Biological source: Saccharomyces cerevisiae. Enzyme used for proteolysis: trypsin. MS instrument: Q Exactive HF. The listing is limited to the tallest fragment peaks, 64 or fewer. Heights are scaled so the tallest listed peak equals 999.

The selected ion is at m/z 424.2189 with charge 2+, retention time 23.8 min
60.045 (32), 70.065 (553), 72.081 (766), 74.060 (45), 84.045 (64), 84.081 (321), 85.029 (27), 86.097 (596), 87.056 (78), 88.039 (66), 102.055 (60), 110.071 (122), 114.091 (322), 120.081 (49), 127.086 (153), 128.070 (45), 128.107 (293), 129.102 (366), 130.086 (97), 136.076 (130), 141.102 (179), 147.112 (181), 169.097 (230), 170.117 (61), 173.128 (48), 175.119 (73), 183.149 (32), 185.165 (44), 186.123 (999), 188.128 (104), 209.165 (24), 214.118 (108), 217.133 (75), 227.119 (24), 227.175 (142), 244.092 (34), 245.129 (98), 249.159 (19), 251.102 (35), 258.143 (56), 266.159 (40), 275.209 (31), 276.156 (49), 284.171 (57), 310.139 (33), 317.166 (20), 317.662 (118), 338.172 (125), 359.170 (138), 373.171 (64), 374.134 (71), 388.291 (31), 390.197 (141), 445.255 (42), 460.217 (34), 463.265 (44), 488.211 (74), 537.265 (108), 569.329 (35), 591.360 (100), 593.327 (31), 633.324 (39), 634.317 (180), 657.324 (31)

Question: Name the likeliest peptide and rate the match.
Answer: NVPFNEK [0.98]

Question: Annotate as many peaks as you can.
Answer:
- 186.123: a2
- 72.081: imm(V)
- 70.065: imm(P)
- 129.102: y1-H2O
- 84.081: imm(K-NH3)
- 147.112: y1
- 634.317: y5
- 390.197: y3
- 359.170: int PFN
- 317.662: y5^2
- 537.265: y4
- 214.118: b2
- 245.129: int PF
- 130.086: y1-NH3
- 87.056: a1
- 217.133: int PF-CO
- 488.211: int PFNE
- 373.171: y3-NH3
- 84.045: imm(E-H2O)
- 102.055: imm(E)
- 258.143: y2-H2O
- 276.156: y2
- 120.081: imm(F)
- 244.092: int NE